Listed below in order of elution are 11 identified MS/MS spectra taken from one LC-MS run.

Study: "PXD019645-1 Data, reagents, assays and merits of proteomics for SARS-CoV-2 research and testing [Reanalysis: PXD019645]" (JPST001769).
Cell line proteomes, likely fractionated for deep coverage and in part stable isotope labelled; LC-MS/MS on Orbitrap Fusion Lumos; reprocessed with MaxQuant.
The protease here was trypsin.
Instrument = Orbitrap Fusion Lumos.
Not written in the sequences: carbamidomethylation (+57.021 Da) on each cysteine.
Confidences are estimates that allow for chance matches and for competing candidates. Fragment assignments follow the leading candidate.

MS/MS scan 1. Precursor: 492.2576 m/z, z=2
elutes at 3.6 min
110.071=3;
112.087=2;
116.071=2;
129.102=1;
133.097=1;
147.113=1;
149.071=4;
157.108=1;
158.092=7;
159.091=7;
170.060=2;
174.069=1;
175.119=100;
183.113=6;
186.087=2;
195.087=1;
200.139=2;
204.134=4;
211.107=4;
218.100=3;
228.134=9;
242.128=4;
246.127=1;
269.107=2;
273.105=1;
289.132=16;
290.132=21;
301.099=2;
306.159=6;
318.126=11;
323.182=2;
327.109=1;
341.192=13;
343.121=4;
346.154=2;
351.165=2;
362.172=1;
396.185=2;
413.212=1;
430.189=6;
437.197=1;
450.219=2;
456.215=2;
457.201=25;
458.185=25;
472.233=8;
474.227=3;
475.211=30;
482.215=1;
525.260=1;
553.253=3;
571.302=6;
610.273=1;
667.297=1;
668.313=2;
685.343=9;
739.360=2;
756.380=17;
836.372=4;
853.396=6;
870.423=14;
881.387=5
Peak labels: 147.113 y(1) | 204.134 y(2) | 341.192 y(3) | 472.233 y(4) | 571.302 y(5) | 685.343 y(6) | 756.380 y(7) | 870.423 y(8) | 228.134 b(2) | 413.212 b(4) | 129.102 y(1)-H2O | 323.182 y(3)-H2O | 668.313 y(6)-NH3 | 739.360 y(7)-NH3 | 853.396 y(8)-NH3 | 211.107 b(2)-NH3 | 396.185 b(4)-NH3 | 200.139 a(2) | 482.215 int(NVMH) | 110.071 imm H
First choice: LNANVMHGK (prob. 99%)
Chemical formula: C41H70N14O12S
Precursor neutral mass: 982.501 Da
Order taken from the database: none

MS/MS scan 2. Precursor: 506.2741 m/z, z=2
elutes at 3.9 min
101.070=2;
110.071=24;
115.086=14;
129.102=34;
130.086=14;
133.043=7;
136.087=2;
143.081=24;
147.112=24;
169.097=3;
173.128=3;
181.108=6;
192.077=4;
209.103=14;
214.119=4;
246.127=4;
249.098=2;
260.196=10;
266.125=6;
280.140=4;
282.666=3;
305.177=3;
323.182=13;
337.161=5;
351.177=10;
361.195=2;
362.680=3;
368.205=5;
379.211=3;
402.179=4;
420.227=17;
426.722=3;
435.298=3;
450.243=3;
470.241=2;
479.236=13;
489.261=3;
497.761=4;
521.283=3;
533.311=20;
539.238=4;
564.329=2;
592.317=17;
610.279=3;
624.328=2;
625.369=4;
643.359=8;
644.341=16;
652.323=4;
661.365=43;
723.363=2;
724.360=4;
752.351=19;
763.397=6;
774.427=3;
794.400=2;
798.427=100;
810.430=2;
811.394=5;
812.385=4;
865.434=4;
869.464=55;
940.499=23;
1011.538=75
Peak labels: 147.112 y(1) | 260.196 y(2) | 420.227 y(3) | 533.311 y(4) | 661.365 y(5) | 798.427 y(6) | 869.464 y(7) | 940.499 y(8) | 143.081 b(2) | 214.119 b(3) | 351.177 b(4) | 479.236 b(5) | 592.317 b(6) | 752.351 b(7) | 865.434 b(8) | 129.102 y(1)-H2O | 130.086 y(1)-NH3 | 644.341 y(5)-NH3 | 426.722 y(7)-NH3++ | 115.086 a(2) | 323.182 a(4) | 724.360 a(7) | 497.761 p-NH3++ | 1011.538 p | 181.108 int(AH-CO) | 209.103 int(AH) | 266.125 int(HQ) | 280.140 int(AAH) | 337.161 int(AHQ) | 379.211 int(HQL) | 402.179 int(QLC) | 450.243 int(AHQL) | 539.238 int(HQLC) | 101.070 imm Q | 110.071 imm H | 133.043 imm C(cam)
First choice: AAAHQLCLK (prob. 99%)
Chemical formula: C43H74N14O12S
Precursor neutral mass: 1010.534 Da
Order taken from the database: none

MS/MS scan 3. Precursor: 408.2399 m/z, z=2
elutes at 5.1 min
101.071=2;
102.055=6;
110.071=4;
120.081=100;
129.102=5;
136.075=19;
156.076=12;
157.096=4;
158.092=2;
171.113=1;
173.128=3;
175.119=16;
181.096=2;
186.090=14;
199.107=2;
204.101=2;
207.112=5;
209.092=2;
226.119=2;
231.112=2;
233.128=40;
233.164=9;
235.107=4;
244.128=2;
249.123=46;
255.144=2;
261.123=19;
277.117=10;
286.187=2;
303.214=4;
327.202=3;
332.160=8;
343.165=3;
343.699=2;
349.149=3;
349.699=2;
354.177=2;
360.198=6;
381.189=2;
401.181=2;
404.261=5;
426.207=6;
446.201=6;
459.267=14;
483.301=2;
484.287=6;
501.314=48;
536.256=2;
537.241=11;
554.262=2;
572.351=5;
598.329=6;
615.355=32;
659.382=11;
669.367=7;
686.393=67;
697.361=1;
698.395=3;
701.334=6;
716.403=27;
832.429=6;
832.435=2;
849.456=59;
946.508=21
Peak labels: 175.119 y(1) | 360.198 y(3) | 459.267 y(4) | 572.351 y(5) | 659.382 y(6) | 716.403 y(7) | 157.096 b(2) | 244.128 b(3) | 158.092 y(1)-NH3 | 698.395 y(7)-H2O | 349.699 y(7)-H2O++ | 226.119 b(3)-H2O | 129.102 a(2)
First choice: VGSLVNAR (prob. 90%)
Chemical formula: C34H62N12O11
Precursor neutral mass: 814.465 Da
Order taken from the database: N6-A7

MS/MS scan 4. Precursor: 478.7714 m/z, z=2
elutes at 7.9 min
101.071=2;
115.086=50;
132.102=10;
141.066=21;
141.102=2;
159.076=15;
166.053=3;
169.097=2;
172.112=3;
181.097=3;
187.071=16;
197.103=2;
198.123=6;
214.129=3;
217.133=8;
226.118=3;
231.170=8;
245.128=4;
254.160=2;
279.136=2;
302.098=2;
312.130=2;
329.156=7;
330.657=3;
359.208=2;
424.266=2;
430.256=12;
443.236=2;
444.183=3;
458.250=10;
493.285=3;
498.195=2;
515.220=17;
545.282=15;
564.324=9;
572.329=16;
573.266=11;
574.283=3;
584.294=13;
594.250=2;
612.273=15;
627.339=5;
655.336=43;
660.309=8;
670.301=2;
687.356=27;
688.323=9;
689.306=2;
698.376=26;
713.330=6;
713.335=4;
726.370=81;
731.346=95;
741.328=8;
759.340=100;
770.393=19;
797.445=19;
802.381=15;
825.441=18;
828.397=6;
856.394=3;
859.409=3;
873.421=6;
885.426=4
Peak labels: 132.102 y(1) | 231.170 y(2) | 254.160 b(2) | 424.266 b(4) | 584.294 b(5) | 655.336 b(6) | 726.370 b(7) | 825.441 b(8) | 627.339 a(6) | 698.376 a(7) | 797.445 a(8)
First choice: RPAVCAAVL (prob. 99%)
Chemical formula: C41H73N13O11S
Precursor neutral mass: 955.528 Da
Order taken from the database: R1-P2, A3-V4

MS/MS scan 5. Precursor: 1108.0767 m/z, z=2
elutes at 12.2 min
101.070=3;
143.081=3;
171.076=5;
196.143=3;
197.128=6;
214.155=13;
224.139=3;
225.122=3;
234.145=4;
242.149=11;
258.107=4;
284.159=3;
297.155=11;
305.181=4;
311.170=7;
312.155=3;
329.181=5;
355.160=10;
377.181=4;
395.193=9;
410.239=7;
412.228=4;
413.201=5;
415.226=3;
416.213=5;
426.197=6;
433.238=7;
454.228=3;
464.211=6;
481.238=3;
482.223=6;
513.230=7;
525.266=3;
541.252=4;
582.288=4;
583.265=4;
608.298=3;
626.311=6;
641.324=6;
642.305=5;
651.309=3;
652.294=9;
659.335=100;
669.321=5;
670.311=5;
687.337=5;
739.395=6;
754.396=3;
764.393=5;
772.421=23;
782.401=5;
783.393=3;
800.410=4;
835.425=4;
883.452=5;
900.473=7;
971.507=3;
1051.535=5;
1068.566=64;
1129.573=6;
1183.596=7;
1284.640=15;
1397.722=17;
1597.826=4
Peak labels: 234.145 y(2) | 305.181 y(3) | 433.238 y(4) | 659.335 y(6) | 772.421 y(7) | 900.473 y(8) | 971.507 y(9) | 1068.566 y(10) | 1183.596 y(11) | 1284.640 y(12) | 1397.722 y(13) | 1597.826 y(15) | 242.149 b(2) | 329.181 b(3) | 415.226 y(4)-H2O | 416.213 y(4)-NH3 | 641.324 y(6)-H2O | 642.305 y(6)-NH3 | 883.452 y(8)-NH3 | 1051.535 y(10)-NH3 | 224.139 b(2)-H2O | 225.122 b(2)-NH3 | 311.170 b(3)-H2O | 312.155 b(3)-NH3 | 413.201 b(4)-NH3 | 687.337 b(7)-H2O | 800.410 b(8)-H2O | 1129.573 b(11)-H2O | 101.070 a(1) | 214.155 a(2) | 258.107 int(EQ) | 297.155 int(PAQ) | 355.160 int(PEQ) | 410.239 int(PAQL) | 426.197 int(PEQA) | 513.230 int(PEQAS)
First choice: QLSTSTSILTDPAQLPEQASK (prob. 99%)
Chemical formula: C94H159N25O36
Precursor neutral mass: 2214.139 Da
Order taken from the database: Q1-L2, T4-T6, S7-I8, P16-E17, S20-K21

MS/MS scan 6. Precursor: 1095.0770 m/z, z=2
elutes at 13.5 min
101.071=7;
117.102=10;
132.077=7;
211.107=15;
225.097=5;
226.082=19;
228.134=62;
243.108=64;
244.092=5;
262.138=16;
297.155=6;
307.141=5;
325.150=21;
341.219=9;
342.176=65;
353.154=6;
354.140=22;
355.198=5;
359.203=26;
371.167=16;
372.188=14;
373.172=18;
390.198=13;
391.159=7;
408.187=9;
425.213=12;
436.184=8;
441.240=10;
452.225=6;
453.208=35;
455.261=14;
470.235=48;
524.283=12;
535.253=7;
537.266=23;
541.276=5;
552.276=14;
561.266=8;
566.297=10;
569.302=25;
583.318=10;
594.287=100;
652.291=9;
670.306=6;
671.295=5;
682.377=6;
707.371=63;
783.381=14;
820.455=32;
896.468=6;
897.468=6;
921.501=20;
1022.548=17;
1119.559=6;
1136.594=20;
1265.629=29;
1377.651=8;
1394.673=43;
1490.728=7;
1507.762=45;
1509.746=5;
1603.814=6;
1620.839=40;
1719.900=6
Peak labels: 262.138 y(2) | 390.198 y(3) | 537.266 y(4) | 594.287 y(5) | 707.371 y(6) | 820.455 y(7) | 921.501 y(8) | 1022.548 y(9) | 1136.594 y(10) | 1265.629 y(11) | 1394.673 y(12) | 1507.762 y(13) | 1620.839 y(14) | 1719.900 y(15) | 228.134 b(2) | 342.176 b(3) | 470.235 b(4) | 569.302 b(5) | 372.188 y(3)-H2O | 373.172 y(3)-NH3 | 1119.559 y(10)-NH3 | 1377.651 y(12)-NH3 | 1490.728 y(13)-NH3 | 1603.814 y(14)-NH3 | 211.107 b(2)-NH3 | 325.150 b(3)-NH3 | 452.225 b(4)-H2O | 453.208 b(4)-NH3 | 552.276 b(5)-NH3 | 226.082 int(EN-H2O) | 243.108 int(QN) | 244.092 int(EN) | 341.219 int(QVI) | 371.167 int(QNQ) | 391.159 int(FQD) | 455.261 int(NQVI) | 101.071 imm Q
First choice: VQNQVILEENTTLLGFQDK (prob. 99%)
Chemical formula: C96H157N25O33
Precursor neutral mass: 2188.139 Da
Order taken from the database: V1-Q2, D18-K19

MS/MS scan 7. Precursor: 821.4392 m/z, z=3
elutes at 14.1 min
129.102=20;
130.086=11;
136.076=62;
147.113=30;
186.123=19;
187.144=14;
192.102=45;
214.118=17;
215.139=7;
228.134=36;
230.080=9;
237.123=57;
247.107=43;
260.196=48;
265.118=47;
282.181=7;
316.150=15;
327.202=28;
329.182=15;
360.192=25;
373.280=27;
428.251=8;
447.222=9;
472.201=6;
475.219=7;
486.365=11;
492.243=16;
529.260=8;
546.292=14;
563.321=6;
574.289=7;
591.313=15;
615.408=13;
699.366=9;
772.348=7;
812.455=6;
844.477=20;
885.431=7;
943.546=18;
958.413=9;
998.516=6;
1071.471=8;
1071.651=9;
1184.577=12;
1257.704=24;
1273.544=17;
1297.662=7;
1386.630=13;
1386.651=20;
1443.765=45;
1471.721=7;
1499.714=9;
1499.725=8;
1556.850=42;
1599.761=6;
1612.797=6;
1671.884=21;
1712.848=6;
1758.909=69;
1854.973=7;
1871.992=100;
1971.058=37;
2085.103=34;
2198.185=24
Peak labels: 147.113 y(1) | 260.196 y(2) | 373.280 y(3) | 187.144 y(3)++ | 486.365 y(4) | 615.408 y(5) | 844.477 y(7) | 943.546 y(8) | 1257.704 y(11) | 1443.765 y(13) | 1556.850 y(14) | 1671.884 y(15) | 1758.909 y(16) | 1871.992 y(17) | 1971.058 y(18) | 2085.103 y(19) | 2198.185 y(20) | 265.118 b(2) | 492.243 b(4) | 591.313 b(5) | 129.102 y(1)-H2O | 130.086 y(1)-NH3 | 1854.973 y(17)-NH3 | 247.107 b(2)-H2O | 360.192 b(3)-H2O | 475.219 b(4)-NH3 | 574.289 b(5)-NH3 | 237.123 a(2) | 563.321 a(5) | 186.123 int(NV-CO) | 214.118 int(NV) | 215.139 int(TL) | 228.134 int(LN) | 316.150 int(LSD) | 327.202 int(LNV) | 329.182 int(TLN) | 428.251 int(TLNV) | 472.201 int(NDEI) | 136.076 imm Y
First choice: YTLNVLSDLGEGEKVNDEIIIK (prob. 99%)
Chemical formula: C109H180N26O38
Precursor neutral mass: 2461.296 Da
Order taken from the database: Y1-T2, G10-E11, G12-K14, N16-D17

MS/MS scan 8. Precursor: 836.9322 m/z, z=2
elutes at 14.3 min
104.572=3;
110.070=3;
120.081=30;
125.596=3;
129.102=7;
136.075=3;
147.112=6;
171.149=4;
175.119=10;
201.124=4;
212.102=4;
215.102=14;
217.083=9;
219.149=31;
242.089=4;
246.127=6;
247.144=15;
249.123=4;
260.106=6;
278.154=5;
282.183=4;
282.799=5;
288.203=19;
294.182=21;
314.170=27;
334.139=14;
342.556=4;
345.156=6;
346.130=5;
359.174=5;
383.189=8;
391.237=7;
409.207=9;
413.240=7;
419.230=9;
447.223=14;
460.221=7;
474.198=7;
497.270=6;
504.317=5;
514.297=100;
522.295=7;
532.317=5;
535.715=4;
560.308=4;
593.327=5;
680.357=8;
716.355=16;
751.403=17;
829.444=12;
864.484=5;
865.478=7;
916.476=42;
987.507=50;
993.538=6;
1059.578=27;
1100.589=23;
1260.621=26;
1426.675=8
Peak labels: 175.119 y(1) | 288.203 y(2) | 514.297 y(4) | 716.355 y(6) | 829.444 y(7) | 916.476 y(8) | 987.507 y(9) | 1100.589 y(10) | 1260.621 y(11) | 680.357 y(12)++ | 215.102 b(2) | 314.170 b(3) | 413.240 b(4) | 497.270 y(4)-NH3 | 201.124 int(SL) | 260.106 int(VC) | 345.156 int(CLA) | 359.174 int(VVC) | 474.198 int(DVVC)
First choice: VDVVCLASLSDPELR (prob. 99%)
Chemical formula: C71H121N19O25S
Precursor neutral mass: 1671.850 Da
Order taken from the database: V1-D2, S10-D11, P12-E13

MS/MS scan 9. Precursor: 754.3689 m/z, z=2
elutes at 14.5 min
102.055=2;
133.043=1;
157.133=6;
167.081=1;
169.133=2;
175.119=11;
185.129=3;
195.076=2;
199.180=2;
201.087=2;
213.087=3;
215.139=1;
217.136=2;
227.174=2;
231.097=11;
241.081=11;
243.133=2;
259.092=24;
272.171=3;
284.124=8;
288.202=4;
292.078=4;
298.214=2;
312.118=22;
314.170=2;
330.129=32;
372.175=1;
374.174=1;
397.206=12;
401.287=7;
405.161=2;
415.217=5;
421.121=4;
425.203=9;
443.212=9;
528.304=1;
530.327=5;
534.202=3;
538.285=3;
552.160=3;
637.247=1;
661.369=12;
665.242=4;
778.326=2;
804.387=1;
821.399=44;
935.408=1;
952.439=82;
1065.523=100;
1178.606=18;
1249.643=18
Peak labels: 175.119 y(1) | 288.202 y(2) | 401.287 y(3) | 530.327 y(4) | 661.369 y(5) | 821.399 y(6) | 952.439 y(7) | 1065.523 y(8) | 1178.606 y(9) | 1249.643 y(10) | 259.092 b(2) | 330.129 b(3) | 443.212 b(4) | 935.408 y(7)-NH3 | 241.081 b(2)-H2O | 312.118 b(3)-H2O | 425.203 b(4)-H2O | 538.285 b(5)-H2O | 102.055 a(1) | 231.097 a(2) | 415.217 a(4) | 157.133 int(AI-CO) | 185.129 int(AI) | 199.180 int(IL-CO) | 201.087 int(EA) | 215.139 int(EI-CO) | 227.174 int(IL) | 243.133 int(EI) | 292.078 int(MC) | 298.214 int(AIL) | 314.170 int(EAI) | 374.174 int(MEI) | 405.161 int(LMC) | 421.121 int(CME) | 534.202 int(CMEI) | 552.160 int(MCME) | 133.043 imm C(cam)
First choice: EEAILMCMEIIR (prob. 99%)
Chemical formula: C63H110N16O20S3
Precursor neutral mass: 1506.723 Da
Order taken from the database: none

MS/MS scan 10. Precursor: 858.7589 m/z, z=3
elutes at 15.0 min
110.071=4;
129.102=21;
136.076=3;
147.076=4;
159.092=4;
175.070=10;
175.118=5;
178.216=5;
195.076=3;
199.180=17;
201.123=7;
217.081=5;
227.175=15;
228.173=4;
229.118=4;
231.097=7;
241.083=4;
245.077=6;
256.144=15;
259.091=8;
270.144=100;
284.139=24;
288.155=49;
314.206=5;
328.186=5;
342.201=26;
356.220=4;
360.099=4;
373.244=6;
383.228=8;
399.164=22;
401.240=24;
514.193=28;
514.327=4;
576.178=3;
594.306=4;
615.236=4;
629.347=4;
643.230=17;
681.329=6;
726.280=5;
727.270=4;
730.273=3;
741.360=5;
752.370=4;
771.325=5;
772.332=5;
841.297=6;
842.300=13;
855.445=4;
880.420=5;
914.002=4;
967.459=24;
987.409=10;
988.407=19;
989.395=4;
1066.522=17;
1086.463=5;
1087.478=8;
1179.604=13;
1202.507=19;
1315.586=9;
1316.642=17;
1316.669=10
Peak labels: 175.118 y(1) | 594.306 y(6) | 681.329 y(7) | 752.370 y(8) | 880.420 y(9) | 967.459 y(10) | 1066.522 y(11) | 1179.604 y(12) | 1316.669 y(13) | 914.002 y(18)++ | 259.091 b(2) | 241.083 b(2)-H2O | 730.273 b(6)-H2O | 231.097 a(2) | 110.071 imm H | 136.076 imm Y
First choice: EELDNM(ox)LNLAVHLVSQASGAGAYR (prob. 90%)
Chemical formula: C109H176N32O38S
Precursor neutral mass: 2573.255 Da
Order taken from the database: L3-M6, L7-V11, G19-Y23

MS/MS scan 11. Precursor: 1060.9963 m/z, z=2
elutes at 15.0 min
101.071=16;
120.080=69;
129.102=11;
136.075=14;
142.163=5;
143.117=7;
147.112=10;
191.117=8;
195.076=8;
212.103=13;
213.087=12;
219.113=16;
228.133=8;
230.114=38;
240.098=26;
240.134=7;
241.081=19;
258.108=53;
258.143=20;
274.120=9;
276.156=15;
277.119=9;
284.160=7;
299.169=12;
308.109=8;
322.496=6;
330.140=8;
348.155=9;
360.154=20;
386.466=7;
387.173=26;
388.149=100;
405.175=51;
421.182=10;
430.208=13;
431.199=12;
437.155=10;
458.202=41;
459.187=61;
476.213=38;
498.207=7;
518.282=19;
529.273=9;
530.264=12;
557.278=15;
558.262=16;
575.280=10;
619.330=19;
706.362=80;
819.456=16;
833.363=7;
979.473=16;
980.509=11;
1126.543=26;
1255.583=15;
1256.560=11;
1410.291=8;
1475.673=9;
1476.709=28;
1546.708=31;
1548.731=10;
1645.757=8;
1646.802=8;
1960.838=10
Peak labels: 147.112 y(1) | 276.156 y(2) | 518.282 y(4) | 619.330 y(5) | 706.362 y(6) | 979.473 y(8) | 1126.543 y(9) | 1255.583 y(10) | 1475.673 y(12) | 1546.708 y(13) | 1645.757 y(14) | 258.108 b(2) | 405.175 b(3) | 476.213 b(4) | 575.280 b(5) | 129.102 y(1)-H2O | 258.143 y(2)-H2O | 240.098 b(2)-H2O | 241.081 b(2)-NH3 | 388.149 b(3)-NH3 | 458.202 b(4)-H2O | 459.187 b(4)-NH3 | 101.071 a(1) | 230.114 a(2) | 191.117 int(FA-CO) | 219.113 int(FA) | 228.133 int(VAG) | 274.120 int(CI) | 277.119 int(EF) | 299.169 int(AVAG) | 348.155 int(EFA) | 120.080 imm F | 136.075 imm Y
First choice: QEFAVAGYEFCISTLEEK (prob. 99%)
Chemical formula: C95H141N21O32S
Precursor neutral mass: 2119.978 Da
Order taken from the database: Q1-E2, G7-Y8, C11-I12, L15-E16